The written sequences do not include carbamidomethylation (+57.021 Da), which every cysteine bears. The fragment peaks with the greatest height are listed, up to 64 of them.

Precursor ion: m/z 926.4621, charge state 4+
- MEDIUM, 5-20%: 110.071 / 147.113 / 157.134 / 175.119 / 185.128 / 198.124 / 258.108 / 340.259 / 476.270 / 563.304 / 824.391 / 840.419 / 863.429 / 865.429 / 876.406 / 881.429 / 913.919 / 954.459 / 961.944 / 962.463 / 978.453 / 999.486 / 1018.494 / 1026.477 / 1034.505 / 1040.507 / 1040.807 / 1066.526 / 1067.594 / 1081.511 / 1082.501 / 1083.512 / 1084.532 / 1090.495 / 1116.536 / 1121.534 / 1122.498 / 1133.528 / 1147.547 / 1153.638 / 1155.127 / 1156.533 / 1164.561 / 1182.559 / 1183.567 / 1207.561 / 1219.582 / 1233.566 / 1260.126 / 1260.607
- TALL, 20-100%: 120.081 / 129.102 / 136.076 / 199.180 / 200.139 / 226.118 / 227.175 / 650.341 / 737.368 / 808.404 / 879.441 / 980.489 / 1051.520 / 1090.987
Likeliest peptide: (+42.01)-EIVRDIKEKLCYVALDFEQEMATAASSSSLEK
Match probability: 90%
Competing matches: n/a
Modifications: acetylation on the N-terminus; Elemental formula: C160H260N40O56S2; Theoretical neutral mass: 3701.8168 Da; Backbone bonds with an ion: 10 of 31; Precursor neutral mass: 3701.819 Da; Order taken from the database: E1-E20, S29-E31
Peak assignments:
- y1+, 147.11
- y4+, 476.27
- y5+, 563.30
- y6+, 650.34
- y7+, 737.37
- y8+, 808.40
- y9+, 879.44
- y10+, 980.49
- y11+, 1051.52
- y12+, 1182.56
- b26+++, 1018.49
- y1-H2O+, 129.10
- y11-NH3+, 1034.51
- y12-H2O+, 1164.56
- imm F, 120.08
- imm Y, 136.08
- y12+ 13C, 1183.57

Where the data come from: The biological material was derived from Homo sapiens. Digestion was done with trypsin. The fragments were produced by HCD.